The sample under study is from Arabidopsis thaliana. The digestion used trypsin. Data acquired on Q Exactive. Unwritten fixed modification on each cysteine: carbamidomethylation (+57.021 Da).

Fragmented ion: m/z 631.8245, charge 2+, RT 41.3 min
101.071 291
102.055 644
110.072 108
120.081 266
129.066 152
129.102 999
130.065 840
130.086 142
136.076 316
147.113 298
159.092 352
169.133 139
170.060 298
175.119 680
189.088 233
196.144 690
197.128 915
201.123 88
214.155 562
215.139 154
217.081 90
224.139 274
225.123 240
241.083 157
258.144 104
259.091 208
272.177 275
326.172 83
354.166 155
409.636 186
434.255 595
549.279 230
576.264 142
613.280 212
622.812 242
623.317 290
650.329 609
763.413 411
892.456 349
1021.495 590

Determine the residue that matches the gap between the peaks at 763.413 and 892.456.
Gap 129.043: glutamate (E), residue mass 129.043.

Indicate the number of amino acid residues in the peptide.
Its length is 10 residues.

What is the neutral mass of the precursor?
It is 1261.634 Da, since (m/z − 1.00728) × 2 gives that value.

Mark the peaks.
101.071 a1; 102.055 immonium E; 175.119 y1; 189.088 TD-CO internal; 197.128 LT-H2O internal; 214.155 a2; 215.139 LT internal; 217.081 TD internal; 224.139 b2-H2O; 225.123 b2-NH3; 241.083 EE-H2O internal; 259.091 EE internal; 354.166 b3-NH3; 434.255 y3; 549.279 y4; 623.317 precursor-NH3++; 650.329 y5; 763.413 y6; 892.456 y7; 1021.495 y8

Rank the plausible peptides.
  QLEELTDKMR, probability 99%

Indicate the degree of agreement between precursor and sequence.
A theoretical m/z of 631.8241 puts the error at +0.6 ppm.